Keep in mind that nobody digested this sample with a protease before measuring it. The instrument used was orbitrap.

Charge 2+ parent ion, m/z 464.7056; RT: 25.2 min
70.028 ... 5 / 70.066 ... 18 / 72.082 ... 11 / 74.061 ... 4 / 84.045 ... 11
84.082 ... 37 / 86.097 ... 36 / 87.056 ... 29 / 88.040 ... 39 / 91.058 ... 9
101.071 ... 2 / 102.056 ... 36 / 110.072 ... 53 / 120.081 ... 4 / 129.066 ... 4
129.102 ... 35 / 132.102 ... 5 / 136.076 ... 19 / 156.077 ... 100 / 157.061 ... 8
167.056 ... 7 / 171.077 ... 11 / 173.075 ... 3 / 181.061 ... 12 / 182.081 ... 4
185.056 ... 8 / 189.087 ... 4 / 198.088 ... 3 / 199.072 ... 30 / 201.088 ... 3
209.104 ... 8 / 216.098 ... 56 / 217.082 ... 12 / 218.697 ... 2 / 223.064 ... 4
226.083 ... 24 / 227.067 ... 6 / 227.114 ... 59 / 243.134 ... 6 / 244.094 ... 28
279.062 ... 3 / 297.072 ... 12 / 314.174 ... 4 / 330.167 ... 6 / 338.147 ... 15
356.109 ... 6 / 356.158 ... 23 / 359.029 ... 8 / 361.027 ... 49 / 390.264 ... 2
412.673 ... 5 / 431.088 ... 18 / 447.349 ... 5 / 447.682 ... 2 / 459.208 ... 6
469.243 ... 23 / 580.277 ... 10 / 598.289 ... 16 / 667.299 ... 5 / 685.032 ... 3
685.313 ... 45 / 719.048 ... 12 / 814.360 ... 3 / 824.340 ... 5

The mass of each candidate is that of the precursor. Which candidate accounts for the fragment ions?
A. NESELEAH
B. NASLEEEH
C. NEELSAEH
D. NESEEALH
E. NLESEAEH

Answer A: NESELEAH. The b and y ion matches total 8 for A, 2 for B, 5 for C, 6 for D and 3 for E.

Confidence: 0.99
Ion assignments: 156.077 y1, 227.114 y2, 356.158 y3, 469.243 y4, 598.289 y5, 685.313 y6, 814.360 y7, 244.094 b2, 209.104 y2-H2O, 338.147 y3-H2O, 580.277 y5-H2O, 226.083 b2-H2O, 227.067 b2-NH3, 87.056 a1, 216.098 a2, 189.087 int(ES-CO), 199.072 int(ES-H2O), 201.088 int(EA), 217.082 int(ES), 243.134 int(EL), 314.174 int(LEA), 330.167 int(SEL), 459.208 int(ESEL), 84.045 imm E-H2O, 86.097 imm L/I, 102.056 imm E, 110.072 imm H